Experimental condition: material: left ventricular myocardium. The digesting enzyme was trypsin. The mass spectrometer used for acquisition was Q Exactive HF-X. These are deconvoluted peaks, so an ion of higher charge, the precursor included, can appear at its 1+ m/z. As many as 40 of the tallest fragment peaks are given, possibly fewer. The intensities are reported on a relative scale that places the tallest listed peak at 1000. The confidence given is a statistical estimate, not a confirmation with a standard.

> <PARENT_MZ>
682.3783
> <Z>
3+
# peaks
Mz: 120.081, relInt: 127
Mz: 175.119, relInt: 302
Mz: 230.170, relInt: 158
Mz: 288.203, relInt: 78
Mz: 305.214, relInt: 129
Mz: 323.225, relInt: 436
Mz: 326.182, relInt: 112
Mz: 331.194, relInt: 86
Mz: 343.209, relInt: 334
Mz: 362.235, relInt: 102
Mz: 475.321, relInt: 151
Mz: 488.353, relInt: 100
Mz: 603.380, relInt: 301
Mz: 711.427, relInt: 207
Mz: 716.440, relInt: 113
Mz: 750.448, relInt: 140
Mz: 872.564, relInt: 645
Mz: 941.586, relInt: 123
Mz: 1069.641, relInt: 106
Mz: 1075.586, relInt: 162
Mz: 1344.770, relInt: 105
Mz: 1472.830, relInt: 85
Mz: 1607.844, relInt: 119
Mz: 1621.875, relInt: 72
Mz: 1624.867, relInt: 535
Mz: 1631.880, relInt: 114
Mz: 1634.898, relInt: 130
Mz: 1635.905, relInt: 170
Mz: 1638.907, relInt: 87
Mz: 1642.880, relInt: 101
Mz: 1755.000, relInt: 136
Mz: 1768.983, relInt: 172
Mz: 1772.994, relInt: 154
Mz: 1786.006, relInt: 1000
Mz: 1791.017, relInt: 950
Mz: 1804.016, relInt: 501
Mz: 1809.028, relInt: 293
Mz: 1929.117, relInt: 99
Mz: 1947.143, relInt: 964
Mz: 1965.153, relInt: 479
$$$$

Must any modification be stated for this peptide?
Affirmative: a TMTpro tag on the N-terminus, phosphorylation on S7 and a TMTpro tag on K9.

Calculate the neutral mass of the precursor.
With 1.00728 as the proton mass, (m/z − 1.00728) × 3 = 2044.113 Da.

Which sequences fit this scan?
[+304.2071]-GLQFQQS[+79.9663]PK[+304.2071]PAR (secure)

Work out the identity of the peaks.
120.081 Imm-F, 175.119 y1, 305.214 whole tag, 326.182 y3-NH3, 343.209 y3, 362.235 b1, 475.321 b2, 603.380 b3, 750.448 b4, 872.564 y5, 941.586 y6-H3PO4, 1069.641 y7-H3PO4, 1075.586 b7-H3PO4, 1344.770 y9-H3PO4, 1472.830 y10-H3PO4

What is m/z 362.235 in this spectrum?
You are looking at b1 at m/z 362.235, which corresponds to the first residue (G), charge 1+.